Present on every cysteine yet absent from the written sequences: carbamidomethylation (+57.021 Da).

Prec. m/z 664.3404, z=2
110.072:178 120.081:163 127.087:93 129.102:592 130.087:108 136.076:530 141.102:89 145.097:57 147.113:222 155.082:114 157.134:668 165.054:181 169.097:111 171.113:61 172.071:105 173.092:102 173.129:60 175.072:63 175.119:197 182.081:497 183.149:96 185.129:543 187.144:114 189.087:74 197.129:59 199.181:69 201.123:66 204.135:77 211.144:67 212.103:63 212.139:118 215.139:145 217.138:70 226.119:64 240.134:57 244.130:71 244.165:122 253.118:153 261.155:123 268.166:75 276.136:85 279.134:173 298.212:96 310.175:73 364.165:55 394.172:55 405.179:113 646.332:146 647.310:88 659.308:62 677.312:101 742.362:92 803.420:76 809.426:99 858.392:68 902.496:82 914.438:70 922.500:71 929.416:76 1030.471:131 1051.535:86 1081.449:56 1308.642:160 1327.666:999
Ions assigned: 182.081 (y1 +Y); 253.118 (y2 +A); 858.392 (y8); 929.416 (y9 +A); 1030.471 (y10 +T); 185.129 (b2 +AI); 298.212 (b3 +L); 157.134 (a2); 1327.666 (precursor); 136.076 (Y immonium)
Candidate: AILTADKSSSTAY (almost certain)
Mods: none
Mass error: -0.3 ppm
Share of listed intensity explained: 39%
Bond coverage: 6 of 12
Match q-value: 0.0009
Cleavage: one end was not made by the enzyme
Residues whose order the peaks leave open: A1-I2, D6-T11

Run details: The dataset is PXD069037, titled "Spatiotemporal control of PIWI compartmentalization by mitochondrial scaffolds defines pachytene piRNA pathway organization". The sample comes from Mus musculus. Recorded for this sample: material: testis; genotype: wild type; time: adult; extract: immunoprecipitate. Digested with trypsin. Source instrument: Q Exactive. Multiply charged fragments may be listed at their singly charged m/z, since the data were charge-deconvoluted.